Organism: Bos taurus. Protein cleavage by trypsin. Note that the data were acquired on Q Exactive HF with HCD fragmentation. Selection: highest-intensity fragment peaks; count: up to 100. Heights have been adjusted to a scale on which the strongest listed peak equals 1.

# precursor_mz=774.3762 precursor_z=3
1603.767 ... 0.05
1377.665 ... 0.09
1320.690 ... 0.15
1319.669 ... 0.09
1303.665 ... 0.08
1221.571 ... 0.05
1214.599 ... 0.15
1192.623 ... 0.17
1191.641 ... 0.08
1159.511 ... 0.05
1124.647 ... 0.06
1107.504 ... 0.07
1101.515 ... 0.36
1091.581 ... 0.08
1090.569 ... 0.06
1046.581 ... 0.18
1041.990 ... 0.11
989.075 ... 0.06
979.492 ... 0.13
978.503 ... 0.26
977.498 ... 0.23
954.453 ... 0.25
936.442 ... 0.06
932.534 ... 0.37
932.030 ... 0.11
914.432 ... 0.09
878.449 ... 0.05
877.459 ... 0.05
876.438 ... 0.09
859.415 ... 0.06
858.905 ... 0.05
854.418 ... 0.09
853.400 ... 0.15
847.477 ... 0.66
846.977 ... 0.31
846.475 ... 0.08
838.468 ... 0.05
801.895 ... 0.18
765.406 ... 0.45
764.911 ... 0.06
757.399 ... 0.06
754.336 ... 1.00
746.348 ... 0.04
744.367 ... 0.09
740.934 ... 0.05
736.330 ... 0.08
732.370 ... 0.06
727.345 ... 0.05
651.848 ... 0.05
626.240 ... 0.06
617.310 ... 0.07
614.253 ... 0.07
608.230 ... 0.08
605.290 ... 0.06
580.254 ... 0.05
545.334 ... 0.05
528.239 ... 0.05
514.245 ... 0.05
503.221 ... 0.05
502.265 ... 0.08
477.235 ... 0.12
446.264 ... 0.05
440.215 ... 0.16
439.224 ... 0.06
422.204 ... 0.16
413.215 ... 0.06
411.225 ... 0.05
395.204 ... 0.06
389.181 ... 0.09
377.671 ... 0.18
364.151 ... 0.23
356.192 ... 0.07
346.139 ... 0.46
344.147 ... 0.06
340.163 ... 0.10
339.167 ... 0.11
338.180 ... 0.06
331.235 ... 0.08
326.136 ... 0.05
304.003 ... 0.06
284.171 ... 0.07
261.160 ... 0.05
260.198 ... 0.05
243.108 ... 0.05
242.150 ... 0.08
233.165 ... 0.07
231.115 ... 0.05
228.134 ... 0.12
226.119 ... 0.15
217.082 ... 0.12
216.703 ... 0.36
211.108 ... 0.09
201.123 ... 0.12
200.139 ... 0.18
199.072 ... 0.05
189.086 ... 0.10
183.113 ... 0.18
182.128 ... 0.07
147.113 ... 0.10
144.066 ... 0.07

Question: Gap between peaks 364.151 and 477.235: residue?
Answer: The residue matching the gap of 113.084 is leucine or isoleucine (L/I), residue mass 113.084.

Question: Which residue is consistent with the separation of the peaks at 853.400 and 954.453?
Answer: The difference is 101.053, which corresponds to threonine (T), residue mass 101.048.

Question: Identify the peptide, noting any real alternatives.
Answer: {"DTFLQNPQYIFTVPEDEHK": 0.99}

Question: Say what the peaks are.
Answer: y1 at 147.113 | a2 at 189.086 | b2-H2O at 199.072 | b2 at 217.082 | y2 at 284.171 | QNP internal at 340.163 | b3-H2O at 346.139 | LQN internal at 356.192 | b3 at 364.151 | y6++ at 377.671 | PQY internal at 389.181 | y3-H2O at 395.204 | y3 at 413.215 | b4 at 477.235 | PQYI internal at 502.265 | NPQY internal at 503.221 | y4 at 528.239 | b5 at 605.290 | PEDEH internal at 608.230 | y6-H2O at 736.330 | y12-H2O++ at 744.367 | y6 at 754.336 | y13++ at 801.895 | y7 at 853.400 | y14++ at 858.905 | y15-NH3++ at 914.432 | y8-H2O at 936.442 | y8 at 954.453 | y16++ at 979.492 | y9 at 1101.515 | b9 at 1107.504 | y10 at 1214.599 | y11 at 1377.665

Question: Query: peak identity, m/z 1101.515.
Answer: The signal at m/z 1101.515 corresponds to y9, namely the last 9 residues (FTVPEDEHK), charge 1+.

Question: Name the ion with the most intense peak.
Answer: The peak at m/z 754.336 is the ion y6, which here means the last 6 residues (PEDEHK), charge 1+.

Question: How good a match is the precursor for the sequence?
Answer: Theoretical m/z 774.3743; mass error +2.4 ppm.